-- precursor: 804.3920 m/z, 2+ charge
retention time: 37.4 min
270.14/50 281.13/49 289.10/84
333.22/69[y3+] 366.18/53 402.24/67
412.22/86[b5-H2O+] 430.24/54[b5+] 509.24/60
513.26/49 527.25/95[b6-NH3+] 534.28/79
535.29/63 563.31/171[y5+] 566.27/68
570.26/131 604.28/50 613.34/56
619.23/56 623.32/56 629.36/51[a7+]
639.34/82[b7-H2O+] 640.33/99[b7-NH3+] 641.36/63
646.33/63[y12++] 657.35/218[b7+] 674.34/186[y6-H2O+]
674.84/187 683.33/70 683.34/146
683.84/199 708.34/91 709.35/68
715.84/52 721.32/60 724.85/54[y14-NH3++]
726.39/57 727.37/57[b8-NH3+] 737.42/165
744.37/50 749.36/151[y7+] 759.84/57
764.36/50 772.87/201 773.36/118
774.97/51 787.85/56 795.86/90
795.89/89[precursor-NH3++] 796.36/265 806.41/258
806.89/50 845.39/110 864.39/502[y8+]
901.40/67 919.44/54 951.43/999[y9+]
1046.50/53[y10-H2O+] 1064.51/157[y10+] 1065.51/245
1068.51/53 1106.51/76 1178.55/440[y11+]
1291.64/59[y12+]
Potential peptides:
- AASSLNLSN[+0.9840]GETESVK (99%)
Modifications: deamidation on N9
Theoretical neutral mass: 1606.7686 Da
Precursor error: +0.5 ppm
Explained intensity: 48%
Backbone bonds with an ion: 8 of 15
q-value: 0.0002
Protein: Mitogen-activated protein kinase kinase kinase kinase 4 (MAP4K4, O95819)
Protein positions: 798-813
Measured neutral mass: 1606.769 Da
Stretches of unproven order: A1-S4, G10-E11, T12-E13, S14-K16

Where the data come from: The specimen is from Homo sapiens. Protease used: trypsin. These spectra were measured on timsTOF Pro.